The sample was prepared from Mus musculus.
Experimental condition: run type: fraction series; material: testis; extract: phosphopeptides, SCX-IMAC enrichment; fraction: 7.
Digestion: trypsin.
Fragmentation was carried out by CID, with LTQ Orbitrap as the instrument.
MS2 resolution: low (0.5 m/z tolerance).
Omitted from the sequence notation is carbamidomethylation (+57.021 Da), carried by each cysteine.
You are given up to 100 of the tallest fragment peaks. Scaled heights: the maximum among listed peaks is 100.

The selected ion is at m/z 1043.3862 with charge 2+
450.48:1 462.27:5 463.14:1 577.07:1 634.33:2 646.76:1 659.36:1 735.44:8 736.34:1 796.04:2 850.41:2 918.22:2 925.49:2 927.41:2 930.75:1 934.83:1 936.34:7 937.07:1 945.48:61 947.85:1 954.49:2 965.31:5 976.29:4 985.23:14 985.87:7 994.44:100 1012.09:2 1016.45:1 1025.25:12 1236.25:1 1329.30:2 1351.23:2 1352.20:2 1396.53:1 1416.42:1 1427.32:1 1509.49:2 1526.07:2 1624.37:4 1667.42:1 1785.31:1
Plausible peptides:
#1 AKTTQEGS[+79.9663]S[+79.9663]ADDTGDTEGR, 95%
Modified residues: phosphorylation on S8 and phosphorylation on S9; Formula: C73H122N24O43P2; Monoisotopic mass: 2084.7573 Da; Precursor error: +0.3 ppm; Bonds covered: 5 of 18; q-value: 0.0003; Source protein: Transcriptional regulator ATRX (Atrx, Q61687); Position in protein: 847-865; Measured neutral mass: 2084.758 Da
Assigned peaks: 994.44 (p-H3PO4++); 735.44 (y7); 462.27 (y4); 965.31 (y9); 1624.37 (b15); 634.33 (y6); 1351.23 (b12); 1352.20 (b12 M+1); 1509.49 (b14); 463.14 (y4 M+1); 736.34 (y7 M+1)